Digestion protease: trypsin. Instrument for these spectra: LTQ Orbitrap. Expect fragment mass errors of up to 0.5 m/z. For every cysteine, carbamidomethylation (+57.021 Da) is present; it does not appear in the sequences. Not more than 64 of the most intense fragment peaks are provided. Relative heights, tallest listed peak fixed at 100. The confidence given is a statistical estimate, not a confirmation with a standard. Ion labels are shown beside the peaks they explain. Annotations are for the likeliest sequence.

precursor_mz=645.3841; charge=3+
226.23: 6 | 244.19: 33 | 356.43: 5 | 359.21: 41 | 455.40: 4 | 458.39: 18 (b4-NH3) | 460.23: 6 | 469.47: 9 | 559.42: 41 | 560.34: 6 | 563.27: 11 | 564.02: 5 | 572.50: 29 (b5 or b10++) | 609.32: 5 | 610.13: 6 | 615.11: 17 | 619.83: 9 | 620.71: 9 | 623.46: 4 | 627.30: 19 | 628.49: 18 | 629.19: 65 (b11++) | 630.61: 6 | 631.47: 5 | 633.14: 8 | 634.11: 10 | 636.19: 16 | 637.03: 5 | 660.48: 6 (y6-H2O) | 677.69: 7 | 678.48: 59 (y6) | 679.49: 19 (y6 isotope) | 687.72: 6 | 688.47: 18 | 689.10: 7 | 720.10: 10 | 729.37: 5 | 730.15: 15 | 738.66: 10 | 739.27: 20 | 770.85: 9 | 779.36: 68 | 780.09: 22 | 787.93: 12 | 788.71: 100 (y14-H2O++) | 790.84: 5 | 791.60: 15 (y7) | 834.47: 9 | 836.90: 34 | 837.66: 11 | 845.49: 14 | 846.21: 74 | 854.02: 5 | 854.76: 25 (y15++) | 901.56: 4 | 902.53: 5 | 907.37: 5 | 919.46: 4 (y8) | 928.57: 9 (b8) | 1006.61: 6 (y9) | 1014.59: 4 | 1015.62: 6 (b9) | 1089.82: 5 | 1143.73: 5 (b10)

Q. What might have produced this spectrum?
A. IINK(+6.02)PNELSQILTVDPK(+6.02) (prob. 0.99)

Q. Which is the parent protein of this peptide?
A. DNA-directed RNA polymerase III subunit RPC3 (RPC82, P32349), residues 252 to 268.

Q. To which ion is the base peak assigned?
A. m/z 788.71 is identified as y14-H2O++, representing the last 14 residues (KPNELSQILTVDPK), charge 2+ after loss of water.

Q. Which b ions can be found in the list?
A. b8, b9, b10 and b11.